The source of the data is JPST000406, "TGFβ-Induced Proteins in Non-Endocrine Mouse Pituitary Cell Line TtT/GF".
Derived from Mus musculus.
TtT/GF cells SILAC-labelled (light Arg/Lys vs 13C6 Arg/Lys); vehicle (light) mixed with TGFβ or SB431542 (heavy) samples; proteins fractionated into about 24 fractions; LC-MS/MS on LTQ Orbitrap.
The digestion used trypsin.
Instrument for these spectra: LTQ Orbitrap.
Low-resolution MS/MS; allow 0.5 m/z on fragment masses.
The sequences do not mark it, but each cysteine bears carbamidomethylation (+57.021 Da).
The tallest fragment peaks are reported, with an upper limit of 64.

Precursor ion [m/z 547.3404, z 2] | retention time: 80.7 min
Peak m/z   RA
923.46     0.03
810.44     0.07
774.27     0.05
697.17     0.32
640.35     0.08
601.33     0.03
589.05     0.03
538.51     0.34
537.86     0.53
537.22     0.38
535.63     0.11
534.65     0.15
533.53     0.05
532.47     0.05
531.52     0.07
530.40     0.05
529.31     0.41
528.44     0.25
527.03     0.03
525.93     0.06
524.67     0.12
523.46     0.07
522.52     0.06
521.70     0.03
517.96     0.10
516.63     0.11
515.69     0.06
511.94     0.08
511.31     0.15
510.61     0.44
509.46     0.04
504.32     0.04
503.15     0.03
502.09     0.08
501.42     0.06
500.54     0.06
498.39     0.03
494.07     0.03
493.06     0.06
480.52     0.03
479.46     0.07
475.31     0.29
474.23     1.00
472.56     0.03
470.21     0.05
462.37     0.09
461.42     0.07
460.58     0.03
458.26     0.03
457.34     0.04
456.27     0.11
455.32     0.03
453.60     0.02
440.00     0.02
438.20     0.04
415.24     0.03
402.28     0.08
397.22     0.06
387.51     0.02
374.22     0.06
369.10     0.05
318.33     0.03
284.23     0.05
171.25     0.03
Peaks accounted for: 640.35 (y6), 697.17 (y7), 810.44 (y8), 462.37 (y9 2+), 171.25 (b2), 284.23 (b3), 397.22 (b4), 601.33 (b6), 537.86 (precursor-H2O 2+)
Assignment: VALIGFPSVGK(+6)
Confidence: confident, 98%
Runners-up: n/a
Chemical formula: C46[13C]6H86N12O13 | Precursor error: +2.2 ppm | Species: Mus musculus | Observed mass: 1092.666 Da | Order not fixed by the main ion series: V1-A2, P7-K11